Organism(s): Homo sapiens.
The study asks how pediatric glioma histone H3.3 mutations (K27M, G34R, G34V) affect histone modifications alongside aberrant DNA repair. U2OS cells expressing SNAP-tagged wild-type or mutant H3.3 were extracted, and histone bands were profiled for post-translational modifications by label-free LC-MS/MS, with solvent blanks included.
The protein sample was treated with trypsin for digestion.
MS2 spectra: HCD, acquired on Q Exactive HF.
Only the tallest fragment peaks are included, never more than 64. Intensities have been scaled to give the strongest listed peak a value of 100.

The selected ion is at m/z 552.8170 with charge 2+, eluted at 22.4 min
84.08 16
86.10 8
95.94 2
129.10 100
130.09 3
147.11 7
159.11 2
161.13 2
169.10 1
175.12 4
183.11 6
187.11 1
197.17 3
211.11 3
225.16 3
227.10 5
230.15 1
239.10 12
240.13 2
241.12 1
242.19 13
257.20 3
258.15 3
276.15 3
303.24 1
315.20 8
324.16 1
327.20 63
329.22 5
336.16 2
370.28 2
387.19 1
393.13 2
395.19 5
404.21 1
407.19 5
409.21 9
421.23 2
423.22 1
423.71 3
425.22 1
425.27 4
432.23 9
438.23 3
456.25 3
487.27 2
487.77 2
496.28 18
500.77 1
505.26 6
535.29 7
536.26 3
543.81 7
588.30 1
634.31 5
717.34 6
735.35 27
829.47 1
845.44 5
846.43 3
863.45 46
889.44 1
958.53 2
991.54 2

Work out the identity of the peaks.
y1-H2O (129.10), y7 (863.45), y6 (735.35), y8++ (496.28), imm K-NH3 (84.08), b2 (242.19), y7++ (432.23), imm L/I (86.10), y1 (147.11), precursor-H2O++ (543.81), y4 (505.26), y6-H2O (717.34), y5 (634.31), y7-H2O (845.44), y2 (276.15), b2-NH3 (225.16), y7-NH3++ (423.71), y7-NH3 (846.43), y1-NH3 (130.09), y2-H2O (258.15), y8-NH3++ (487.77), b3 (370.28), y8 (991.54), b8 (958.53), y8-H2O++ (487.27), y3 (404.21), b7 (829.47), y7-H2O++ (423.22), y3-NH3 (387.19)

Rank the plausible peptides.
LKKTETQEK
Chance of being right: 99%

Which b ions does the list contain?
b2, b3, b7 and b8.